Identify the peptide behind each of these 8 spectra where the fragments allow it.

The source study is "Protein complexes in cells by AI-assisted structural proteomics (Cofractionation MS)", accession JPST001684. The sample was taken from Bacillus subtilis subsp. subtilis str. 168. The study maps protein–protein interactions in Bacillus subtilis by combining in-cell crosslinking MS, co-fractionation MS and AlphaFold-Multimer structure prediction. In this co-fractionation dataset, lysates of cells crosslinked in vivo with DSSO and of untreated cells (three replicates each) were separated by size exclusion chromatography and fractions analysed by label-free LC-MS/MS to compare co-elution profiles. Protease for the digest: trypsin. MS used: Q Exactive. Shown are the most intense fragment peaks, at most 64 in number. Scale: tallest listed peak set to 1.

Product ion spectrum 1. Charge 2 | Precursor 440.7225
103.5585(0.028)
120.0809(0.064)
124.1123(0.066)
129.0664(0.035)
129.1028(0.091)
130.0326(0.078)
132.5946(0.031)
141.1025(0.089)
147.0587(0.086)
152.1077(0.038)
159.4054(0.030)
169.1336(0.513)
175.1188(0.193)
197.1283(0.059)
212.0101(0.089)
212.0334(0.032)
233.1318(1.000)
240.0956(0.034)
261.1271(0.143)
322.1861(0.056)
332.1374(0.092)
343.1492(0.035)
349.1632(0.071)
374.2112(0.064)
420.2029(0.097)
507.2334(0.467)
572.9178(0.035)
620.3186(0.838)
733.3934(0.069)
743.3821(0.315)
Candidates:
  M[+15.9949]ILSAC[+71.0371]R - 0.90
Measured neutral mass: 879.430 Da
Matched peaks:
175.1188: y1
349.1632: y2
420.2029: y3
507.2334: y4
620.3186: y5
261.1271: b2
374.2112: b3
332.1374: y2-NH3
197.1283: b2-CH4SO
233.1318: a2

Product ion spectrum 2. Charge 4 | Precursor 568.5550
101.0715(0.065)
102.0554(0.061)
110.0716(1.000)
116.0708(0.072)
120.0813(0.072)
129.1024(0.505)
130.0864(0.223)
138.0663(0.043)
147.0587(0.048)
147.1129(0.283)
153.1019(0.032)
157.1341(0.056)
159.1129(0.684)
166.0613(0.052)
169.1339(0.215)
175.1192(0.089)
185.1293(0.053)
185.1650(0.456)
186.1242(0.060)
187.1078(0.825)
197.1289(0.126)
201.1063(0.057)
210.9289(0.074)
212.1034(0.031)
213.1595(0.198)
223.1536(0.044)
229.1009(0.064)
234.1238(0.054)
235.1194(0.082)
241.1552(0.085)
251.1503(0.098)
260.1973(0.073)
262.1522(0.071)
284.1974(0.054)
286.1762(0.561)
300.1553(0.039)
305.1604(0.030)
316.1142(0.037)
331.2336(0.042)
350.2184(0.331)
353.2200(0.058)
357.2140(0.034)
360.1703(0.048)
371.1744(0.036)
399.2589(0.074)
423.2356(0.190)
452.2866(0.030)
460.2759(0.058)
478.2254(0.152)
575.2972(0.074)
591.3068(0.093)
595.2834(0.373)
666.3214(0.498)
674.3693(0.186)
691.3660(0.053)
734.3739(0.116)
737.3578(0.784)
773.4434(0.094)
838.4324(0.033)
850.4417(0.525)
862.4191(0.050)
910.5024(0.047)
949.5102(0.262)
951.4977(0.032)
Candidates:
  VLHPVC[+71.0371]GKPMVEHVVDEALK - 0.90
Measured neutral mass: 2270.191 Da
Matched peaks:
147.1129: y1
260.1973: y2
331.2336: y3
460.2759: y4
575.2972: y5
674.3693: y6
773.4434: y7
910.5024: y8
213.1595: b2
350.2184: b3
129.1024: y1-H2O
130.0864: y1-NH3
185.1650: a2
316.1142: int. DEA
360.1703: int. C[+71.0371]GK
371.1744: int. PVC[+71.0371]
102.0554: immonium E
110.0716: immonium H

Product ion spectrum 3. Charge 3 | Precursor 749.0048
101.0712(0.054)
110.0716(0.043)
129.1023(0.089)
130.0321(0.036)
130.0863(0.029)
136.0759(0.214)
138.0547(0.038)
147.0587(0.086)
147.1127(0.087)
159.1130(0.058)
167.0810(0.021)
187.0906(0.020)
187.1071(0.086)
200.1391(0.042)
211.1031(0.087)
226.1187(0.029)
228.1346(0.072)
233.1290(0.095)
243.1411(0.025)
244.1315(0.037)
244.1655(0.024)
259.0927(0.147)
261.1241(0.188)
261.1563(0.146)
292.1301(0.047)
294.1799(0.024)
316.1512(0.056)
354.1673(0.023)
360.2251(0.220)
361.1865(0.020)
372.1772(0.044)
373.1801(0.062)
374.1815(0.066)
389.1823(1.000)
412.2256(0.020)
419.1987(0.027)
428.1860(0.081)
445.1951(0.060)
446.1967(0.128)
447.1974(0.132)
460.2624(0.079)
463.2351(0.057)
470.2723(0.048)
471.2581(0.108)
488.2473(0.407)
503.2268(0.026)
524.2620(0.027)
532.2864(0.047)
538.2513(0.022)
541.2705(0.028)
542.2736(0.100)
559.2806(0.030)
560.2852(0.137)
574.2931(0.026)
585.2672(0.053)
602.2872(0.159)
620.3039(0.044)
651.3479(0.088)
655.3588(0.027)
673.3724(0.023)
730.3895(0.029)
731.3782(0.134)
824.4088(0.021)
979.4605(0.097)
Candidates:
  HAAALYGGTYSC[+71.0371]PASWDEFK - 0.60
Measured neutral mass: 2243.993 Da
Matched peaks:
147.1127: y1
294.1799: y2
538.2513: y4
979.4605: y8
129.1023: y1-H2O
130.0863: y1-NH3
824.4088: b9-H2O
110.0716: immonium H
136.0759: immonium Y

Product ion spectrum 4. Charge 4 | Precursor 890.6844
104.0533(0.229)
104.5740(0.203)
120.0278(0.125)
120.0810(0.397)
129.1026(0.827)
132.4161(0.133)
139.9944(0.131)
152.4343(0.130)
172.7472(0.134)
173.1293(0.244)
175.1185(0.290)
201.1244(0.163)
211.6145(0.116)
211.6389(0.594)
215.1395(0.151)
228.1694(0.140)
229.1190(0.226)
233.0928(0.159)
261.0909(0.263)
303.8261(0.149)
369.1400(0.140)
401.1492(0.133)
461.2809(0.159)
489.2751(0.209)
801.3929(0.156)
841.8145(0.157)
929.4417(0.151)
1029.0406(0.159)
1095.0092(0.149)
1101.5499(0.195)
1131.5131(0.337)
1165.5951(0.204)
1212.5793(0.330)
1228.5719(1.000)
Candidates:
  MEALREAQSDVEEGADFLIVKPSLSYM[Oxidation]DIMR - 0.45
  MEALREAQSDVEEGADFLIVKPSLSYMDIM[Oxidation]R - 0.15
Measured neutral mass: 3558.708 Da
Matched peaks, assuming the first:
175.1185: y1
1228.5719: y10
261.0909: b2
801.3929: b7
1131.5131: b10
1212.5793: b11-H2O
233.0928: a2
173.1293: int. SL-CO
201.1244: int. SL
228.1694: int. VK
229.1190: int. VE
489.2751: int. DFLI
104.0533: immonium M
120.0810: immonium F

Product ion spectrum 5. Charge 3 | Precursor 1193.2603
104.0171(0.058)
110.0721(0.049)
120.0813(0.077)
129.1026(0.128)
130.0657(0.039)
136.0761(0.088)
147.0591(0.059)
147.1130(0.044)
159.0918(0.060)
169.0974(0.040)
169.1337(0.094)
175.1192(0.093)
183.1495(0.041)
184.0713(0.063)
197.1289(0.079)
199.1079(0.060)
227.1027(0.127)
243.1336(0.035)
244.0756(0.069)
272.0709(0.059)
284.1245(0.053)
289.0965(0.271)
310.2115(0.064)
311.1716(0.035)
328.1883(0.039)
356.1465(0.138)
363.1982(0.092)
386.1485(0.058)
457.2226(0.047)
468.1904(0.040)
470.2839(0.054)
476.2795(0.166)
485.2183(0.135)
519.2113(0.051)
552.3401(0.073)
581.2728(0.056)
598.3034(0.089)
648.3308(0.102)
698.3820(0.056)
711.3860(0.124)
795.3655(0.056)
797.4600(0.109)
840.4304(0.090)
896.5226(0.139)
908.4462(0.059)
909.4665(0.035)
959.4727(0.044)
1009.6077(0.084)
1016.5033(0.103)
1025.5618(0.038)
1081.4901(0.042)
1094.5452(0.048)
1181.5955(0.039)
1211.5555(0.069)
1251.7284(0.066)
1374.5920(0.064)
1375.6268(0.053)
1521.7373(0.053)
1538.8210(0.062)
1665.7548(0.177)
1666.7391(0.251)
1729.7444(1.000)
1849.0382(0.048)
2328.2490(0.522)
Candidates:
  C[+71.0371]NPVLLEPIMKVEVVIPEEYMGDIM[+15.9949]GDITSR - 0.90
Measured neutral mass: 3576.759 Da
Matched peaks:
175.1192: y1
363.1982: y3
476.2795: y4
648.3308: y6
795.3655: y7
908.4462: y8
1211.5555: y11
1374.5920: y12
1729.7444: y15
289.0965: b2
386.1485: b3
485.2183: b4
598.3034: b5
711.3860: b6
840.4304: b7
1181.5955: b10
1849.0382: b16
959.4727: y9-CH4SO
1016.5033: y10-CH4SO
272.0709: b2-NH3
468.1904: b4-NH3
581.2728: b5-NH3
147.0591: a1
457.2226: a4
169.1337: int. PV-CO
197.1289: int. PV
199.1079: int. EP-CO
227.1027: int. EP
243.1336: int. LE
310.2115: int. PVL
311.1716: int. NPV
328.1883: int. VEV
356.1465: int. PEE
519.2113: int. PEEY
552.3401: int. PVLLE
136.0761: immonium Y

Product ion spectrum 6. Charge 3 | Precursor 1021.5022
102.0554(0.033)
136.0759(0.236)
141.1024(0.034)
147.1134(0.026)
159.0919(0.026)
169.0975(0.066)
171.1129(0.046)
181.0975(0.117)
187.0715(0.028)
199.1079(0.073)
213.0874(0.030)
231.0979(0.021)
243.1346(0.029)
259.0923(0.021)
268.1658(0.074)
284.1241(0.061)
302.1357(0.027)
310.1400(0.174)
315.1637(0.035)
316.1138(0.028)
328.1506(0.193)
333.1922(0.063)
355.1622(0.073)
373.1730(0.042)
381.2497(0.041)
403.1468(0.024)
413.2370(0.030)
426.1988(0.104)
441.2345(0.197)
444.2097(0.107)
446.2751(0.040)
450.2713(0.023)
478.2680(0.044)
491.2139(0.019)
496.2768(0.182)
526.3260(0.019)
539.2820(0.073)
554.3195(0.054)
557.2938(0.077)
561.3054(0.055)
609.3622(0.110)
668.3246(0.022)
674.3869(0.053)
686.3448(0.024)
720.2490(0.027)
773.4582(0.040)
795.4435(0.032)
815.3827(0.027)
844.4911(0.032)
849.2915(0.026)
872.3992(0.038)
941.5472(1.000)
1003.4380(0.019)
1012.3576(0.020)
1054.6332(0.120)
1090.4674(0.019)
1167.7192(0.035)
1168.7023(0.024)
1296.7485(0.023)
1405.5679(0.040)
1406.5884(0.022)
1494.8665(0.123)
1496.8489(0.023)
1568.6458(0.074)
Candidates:
  ETAAAIEEGMSGEEYPTELIPAVIDIWK - 0.99
Molecular formula: C137H212N30O47S
Measured neutral mass: 3061.485 Da
Matched peaks:
147.1134: y1
333.1922: y2
446.2751: y3
561.3054: y4
674.3869: y5
773.4582: y6
844.4911: y7
941.5472: y8
1054.6332: y9
1167.7192: y10
1296.7485: y11
1494.8665: y13
231.0979: b2
302.1357: b3
373.1730: b4
444.2097: b5
557.2938: b6
686.3448: b7
815.3827: b8
872.3992: b9
1003.4380: b10
1090.4674: b11
1405.5679: b14
1568.6458: b15
213.0874: b2-H2O
284.1241: b3-H2O
355.1622: b4-H2O
426.1988: b5-H2O
539.2820: b6-H2O
668.3246: b7-H2O
102.0554: a1
141.1024: int. PA-CO
169.0975: int. PA
171.1129: int. AV
181.0975: int. PT-H2O
187.0715: int. EG
199.1079: int. PT
243.1346: int. IE
259.0923: int. EE
268.1658: int. PAV
310.1400: int. PTE-H2O
316.1138: int. EEG
328.1506: int. PTE
381.2497: int. IPAV
403.1468: int. SGEE
441.2345: int. PTEL
491.2139: int. EYPT
496.2768: int. PAVID
554.3195: int. PTELI
609.3622: int. PAVIDI
136.0759: immonium Y
159.0919: immonium W

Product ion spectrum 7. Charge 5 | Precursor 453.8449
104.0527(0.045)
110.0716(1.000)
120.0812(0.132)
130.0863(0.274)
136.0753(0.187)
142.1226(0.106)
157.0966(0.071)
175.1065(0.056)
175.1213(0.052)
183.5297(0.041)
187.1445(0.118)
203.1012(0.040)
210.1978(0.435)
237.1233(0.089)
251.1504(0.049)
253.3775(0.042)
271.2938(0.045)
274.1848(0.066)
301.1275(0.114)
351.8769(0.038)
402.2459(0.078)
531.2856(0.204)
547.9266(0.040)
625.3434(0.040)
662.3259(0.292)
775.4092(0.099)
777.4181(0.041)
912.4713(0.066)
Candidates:
  LTTYHNLHFLLHLMEQVR - 0.90
Molecular formula: C104H161N29O26S
Measured neutral mass: 2264.188 Da
Matched peaks:
175.1213: y1
274.1848: y2
402.2459: y3
531.2856: y4
662.3259: y5
775.4092: y6
912.4713: y7
187.1445: a2
175.1065: int. TT-CO
203.1012: int. TT
251.1504: int. LH
301.1275: int. YH
104.0527: immonium M
110.0716: immonium H
120.0812: immonium F
136.0753: immonium Y

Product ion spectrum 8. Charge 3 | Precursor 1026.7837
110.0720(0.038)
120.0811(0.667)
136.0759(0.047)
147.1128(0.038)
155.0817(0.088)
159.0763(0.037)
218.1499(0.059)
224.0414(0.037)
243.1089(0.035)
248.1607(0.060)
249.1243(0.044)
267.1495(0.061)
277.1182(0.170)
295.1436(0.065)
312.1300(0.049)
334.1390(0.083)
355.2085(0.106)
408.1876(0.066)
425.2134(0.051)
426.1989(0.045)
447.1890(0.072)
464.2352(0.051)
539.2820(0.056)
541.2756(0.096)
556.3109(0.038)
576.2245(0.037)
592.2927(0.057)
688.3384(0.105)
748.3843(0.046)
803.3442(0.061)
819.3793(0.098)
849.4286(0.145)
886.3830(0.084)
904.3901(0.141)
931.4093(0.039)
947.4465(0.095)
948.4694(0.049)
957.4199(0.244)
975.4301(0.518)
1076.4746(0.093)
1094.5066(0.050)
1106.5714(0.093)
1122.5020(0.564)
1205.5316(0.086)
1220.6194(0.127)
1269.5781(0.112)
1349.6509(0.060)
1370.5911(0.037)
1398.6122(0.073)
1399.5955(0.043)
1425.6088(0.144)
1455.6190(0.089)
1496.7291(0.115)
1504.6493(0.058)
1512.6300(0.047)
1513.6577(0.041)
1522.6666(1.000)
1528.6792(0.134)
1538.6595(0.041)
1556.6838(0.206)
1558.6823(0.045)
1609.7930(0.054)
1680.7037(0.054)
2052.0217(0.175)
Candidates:
  C[+71.0371]ANRDTATAFFEGTPGYEEQMFGEHAK - 0.90
Measured neutral mass: 3077.329 Da
Matched peaks:
147.1128: y1
218.1499: y2
355.2085: y3
541.2756: y5
688.3384: y6
819.3793: y7
947.4465: y8
1076.4746: y9
1205.5316: y10
1425.6088: y12
1522.6666: y13
1680.7037: y15
803.3442: b7
904.3901: b8
975.4301: b9
1122.5020: b10
1269.5781: b11
1398.6122: b12
1455.6190: b13
1556.6838: b14
1504.6493: y13-H2O
886.3830: b8-H2O
957.4199: b9-H2O
1538.6595: b14-H2O
1094.5066: a10
1528.6792: a14
155.0817: int. PG
159.0763: int. GT
249.1243: int. FE-CO
267.1495: int. FF-CO
277.1182: int. FE
295.1436: int. FF
334.1390: int. FEG
447.1890: int. PGYE
110.0720: immonium H
120.0811: immonium F
136.0759: immonium Y